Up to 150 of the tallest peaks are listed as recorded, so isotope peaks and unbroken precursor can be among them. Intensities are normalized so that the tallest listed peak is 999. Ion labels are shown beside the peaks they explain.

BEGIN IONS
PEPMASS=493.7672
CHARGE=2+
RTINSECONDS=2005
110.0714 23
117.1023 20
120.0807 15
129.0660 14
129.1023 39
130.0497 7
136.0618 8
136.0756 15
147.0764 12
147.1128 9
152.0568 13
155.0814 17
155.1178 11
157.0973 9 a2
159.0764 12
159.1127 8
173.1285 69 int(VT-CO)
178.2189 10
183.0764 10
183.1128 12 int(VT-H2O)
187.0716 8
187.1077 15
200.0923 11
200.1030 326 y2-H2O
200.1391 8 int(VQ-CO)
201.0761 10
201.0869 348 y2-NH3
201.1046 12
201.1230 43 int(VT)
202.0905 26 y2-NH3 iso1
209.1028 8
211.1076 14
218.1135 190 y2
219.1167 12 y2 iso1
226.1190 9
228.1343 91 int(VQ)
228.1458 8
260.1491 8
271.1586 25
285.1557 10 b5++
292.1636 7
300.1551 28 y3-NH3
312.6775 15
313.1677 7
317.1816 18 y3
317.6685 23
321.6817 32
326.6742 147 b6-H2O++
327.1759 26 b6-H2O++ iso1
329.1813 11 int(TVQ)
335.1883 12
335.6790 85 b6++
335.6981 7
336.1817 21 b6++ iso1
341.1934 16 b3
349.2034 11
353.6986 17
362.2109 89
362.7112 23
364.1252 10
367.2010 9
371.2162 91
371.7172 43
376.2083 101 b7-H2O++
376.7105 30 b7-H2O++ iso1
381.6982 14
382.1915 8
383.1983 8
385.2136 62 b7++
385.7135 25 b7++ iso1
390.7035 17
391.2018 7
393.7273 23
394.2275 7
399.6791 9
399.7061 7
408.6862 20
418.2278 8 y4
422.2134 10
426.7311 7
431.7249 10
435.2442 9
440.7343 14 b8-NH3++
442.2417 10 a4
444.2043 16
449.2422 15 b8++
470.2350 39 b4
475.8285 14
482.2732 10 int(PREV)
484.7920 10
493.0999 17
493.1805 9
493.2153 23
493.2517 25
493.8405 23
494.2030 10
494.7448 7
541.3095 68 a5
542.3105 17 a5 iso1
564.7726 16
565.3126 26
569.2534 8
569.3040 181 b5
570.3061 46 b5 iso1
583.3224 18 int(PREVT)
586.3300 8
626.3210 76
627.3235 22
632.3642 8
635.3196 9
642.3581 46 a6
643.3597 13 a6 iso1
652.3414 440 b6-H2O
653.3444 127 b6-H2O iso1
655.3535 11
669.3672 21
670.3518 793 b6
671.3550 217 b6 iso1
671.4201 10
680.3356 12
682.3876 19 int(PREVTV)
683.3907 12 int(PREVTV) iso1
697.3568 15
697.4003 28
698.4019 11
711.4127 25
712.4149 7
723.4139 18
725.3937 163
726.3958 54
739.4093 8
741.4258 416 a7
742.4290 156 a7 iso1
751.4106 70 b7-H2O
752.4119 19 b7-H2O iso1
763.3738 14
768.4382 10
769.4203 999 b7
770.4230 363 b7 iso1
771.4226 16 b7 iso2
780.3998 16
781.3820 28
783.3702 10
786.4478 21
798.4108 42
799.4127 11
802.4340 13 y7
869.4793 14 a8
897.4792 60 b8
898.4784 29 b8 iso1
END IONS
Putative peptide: SPREVTVQA, confident, 99%
Intensity explained: 77%
Protein match: C3 and PZP-like alpha-2-macroglobulin domain-containing protein 8 (CPAMD8, Q8IZJ3)
Position in protein: 56-64
Organism: Homo sapiens
Measured neutral mass: 985.520 Da

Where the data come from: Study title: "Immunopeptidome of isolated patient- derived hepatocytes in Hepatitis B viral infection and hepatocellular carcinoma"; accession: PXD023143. The sample was sourced from Homo sapiens. Conditions of this sample: extract: HLA-I bound peptides (immunoprecipitation). Keep in mind that nobody digested this sample with a protease before measuring it. These are HCD spectra acquired on Orbitrap Fusion Lumos.